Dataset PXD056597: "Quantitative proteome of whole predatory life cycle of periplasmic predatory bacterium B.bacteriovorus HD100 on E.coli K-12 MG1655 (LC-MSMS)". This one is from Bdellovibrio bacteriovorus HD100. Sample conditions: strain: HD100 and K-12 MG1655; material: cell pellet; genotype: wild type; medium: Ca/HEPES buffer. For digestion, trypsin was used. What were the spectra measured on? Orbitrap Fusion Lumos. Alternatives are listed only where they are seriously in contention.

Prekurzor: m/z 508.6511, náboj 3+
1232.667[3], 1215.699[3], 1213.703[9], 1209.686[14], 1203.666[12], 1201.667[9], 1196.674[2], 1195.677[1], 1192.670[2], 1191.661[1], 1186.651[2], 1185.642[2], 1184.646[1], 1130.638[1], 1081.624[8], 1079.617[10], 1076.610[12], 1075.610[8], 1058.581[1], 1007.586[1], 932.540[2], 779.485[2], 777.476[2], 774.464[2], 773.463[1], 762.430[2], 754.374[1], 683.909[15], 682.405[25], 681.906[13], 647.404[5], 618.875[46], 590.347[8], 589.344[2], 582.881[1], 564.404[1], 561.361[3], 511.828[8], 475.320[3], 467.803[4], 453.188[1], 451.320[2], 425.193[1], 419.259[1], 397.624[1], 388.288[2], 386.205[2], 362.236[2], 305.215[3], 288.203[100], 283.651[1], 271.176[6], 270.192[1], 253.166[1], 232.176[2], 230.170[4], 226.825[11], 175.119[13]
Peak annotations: {"y1": 175.12, "y2": 288.20, "y5²⁺": 467.80, "b1": 362.24, "b2": 475.32, "b3": 590.35, "b4²⁺": 511.83, "b5²⁺": 561.36, "b6²⁺": 618.88, "y2-H2O": 270.19, "y2-NH3": 271.18, "y3-NH3": 386.21, "internal-DK(tmtpro)V": 647.40, "internal-DK(tmtpro)VD": 762.43, "intact tag": 305.22}
First choice: (tmtpro)-GIDK(tmtpro)VDIR [near certain, 99%]
Chemical formula: C55[13C]14H120N14[15N]4O19 | Monoisotopic mass: 1522.9328 Da | Intensity explained: 51% | Bonds covered: 7 of 7 | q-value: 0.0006 | Source protein: DNA-directed RNA polymerase subunit beta' (rpoC, Q6MJ10) | Location: 862-869 | Precursor neutral mass: 1522.931 Da